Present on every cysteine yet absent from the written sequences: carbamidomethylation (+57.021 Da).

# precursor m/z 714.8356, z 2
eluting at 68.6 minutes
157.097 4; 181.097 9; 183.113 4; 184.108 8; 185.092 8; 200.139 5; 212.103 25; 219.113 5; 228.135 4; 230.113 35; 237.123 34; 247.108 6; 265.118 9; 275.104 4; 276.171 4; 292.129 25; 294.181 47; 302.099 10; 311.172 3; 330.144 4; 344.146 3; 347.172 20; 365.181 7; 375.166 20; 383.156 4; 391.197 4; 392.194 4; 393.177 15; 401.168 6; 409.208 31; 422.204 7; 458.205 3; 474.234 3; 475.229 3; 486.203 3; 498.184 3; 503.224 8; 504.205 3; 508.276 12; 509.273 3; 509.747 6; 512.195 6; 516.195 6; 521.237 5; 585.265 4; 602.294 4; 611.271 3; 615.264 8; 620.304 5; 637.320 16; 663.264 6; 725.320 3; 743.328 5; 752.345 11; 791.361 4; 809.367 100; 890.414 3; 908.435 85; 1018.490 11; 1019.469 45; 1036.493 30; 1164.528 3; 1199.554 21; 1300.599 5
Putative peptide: GATYQVGDEVDFK (confidence 0.99)
Molecular formula: C63H93N15O23
Error: -0.2 ppm
Share of listed intensity explained: 82%
Bond coverage: 10 of 12
Protein match: Chitin-binding type-3 domain-containing protein (RvY_12483-1, A0A1D1VTF5)
Taxon: Ramazzottius varieornatus
Measured neutral mass: 1427.657 Da
Fragment matches:
mz,ion
157.097,int(VG)
200.139,int(QV-28)
212.103,b3-18
228.135,int(QV)
230.113,b3
237.123,int(TY-28)
247.108,int(TY-18)
265.118,int(TY)
276.171,y2-18
292.129,int(YQ)
294.181,y2
302.099,int(GDE)
344.146,int(DEV)
365.181,a4
375.166,b4-18
391.197,y3-18
393.177,b4
401.168,int(VGDE)
409.208,y3
503.224,b5-18
504.205,b5-17
508.276,y4
509.747,y9-18^2
521.237,b5
602.294,b6-18
620.304,b6
637.320,y5
752.345,y6
791.361,y7-18
809.367,y7
908.435,y8
1018.490,y9-18
1019.469,y9-17
1036.493,y9
1199.554,y10
1300.599,y11

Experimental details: The study's record names Ramazzottius varieornatus and Hypsibius exemplaris. Recorded for this sample: material: storage cells; treatment: starved 48 h. Protein digestion was performed with trypsin. Instrument: Orbitrap Exploris 480 (fragmentation by HCD).